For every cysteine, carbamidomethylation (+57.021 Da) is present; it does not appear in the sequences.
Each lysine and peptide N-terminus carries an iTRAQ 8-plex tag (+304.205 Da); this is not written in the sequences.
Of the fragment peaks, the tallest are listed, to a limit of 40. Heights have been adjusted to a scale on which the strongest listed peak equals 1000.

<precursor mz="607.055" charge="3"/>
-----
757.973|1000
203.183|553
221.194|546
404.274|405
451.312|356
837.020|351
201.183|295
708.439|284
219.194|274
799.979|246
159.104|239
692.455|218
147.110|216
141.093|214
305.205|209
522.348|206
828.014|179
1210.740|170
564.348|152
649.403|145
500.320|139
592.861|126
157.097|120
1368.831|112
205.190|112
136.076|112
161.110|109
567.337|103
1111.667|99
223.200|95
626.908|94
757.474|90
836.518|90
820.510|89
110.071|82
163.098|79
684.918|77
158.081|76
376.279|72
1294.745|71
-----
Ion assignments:
404.27,b1
451.31,y1
708.44,y7^2
692.46,y4
305.21,whole tag
522.35,y2
564.35,b4^2
649.40,b6^2
500.32,b3^2
592.86,b5^2
1368.83,b7
136.08,imm Y
567.34,b2
626.91,y6^2
820.51,y5
684.92,b7^2
376.28,a1
Assignment: VYKQGLAK, almost certain, 99%
Molecular formula: C63[13C]21H143N20[15N]3O20 | Calculated mass: 1818.1495 Da | Bond coverage: 7 of 7 | Precursor neutral mass: 1818.143 Da

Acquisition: Sample organism: Phaeodactylum tricornutum. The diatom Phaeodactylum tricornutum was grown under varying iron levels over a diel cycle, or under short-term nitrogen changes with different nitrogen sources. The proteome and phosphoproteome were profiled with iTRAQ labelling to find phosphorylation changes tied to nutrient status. The sample: material: cells; fraction: fraction 3. Tandem mass spectra were obtained on LTQ Orbitrap Velos.